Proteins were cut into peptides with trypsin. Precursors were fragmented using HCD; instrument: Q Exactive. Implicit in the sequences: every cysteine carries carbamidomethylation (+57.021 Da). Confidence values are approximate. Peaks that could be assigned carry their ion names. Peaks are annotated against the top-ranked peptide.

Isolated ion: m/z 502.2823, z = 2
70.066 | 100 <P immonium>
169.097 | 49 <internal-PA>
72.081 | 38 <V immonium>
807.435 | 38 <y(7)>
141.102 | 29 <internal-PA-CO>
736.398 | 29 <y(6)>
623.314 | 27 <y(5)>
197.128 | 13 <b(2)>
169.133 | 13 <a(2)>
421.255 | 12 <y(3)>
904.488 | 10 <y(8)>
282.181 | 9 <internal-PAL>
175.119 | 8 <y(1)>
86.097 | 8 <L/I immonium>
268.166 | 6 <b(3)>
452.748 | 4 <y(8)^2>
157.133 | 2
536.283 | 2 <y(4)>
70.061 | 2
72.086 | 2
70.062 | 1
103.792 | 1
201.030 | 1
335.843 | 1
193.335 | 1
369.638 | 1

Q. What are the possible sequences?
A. VPALSDFVR
Match probability: 99%

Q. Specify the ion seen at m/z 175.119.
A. The peak at m/z 175.119 is assigned to y(1), which represents the last residue (R), charge 1+.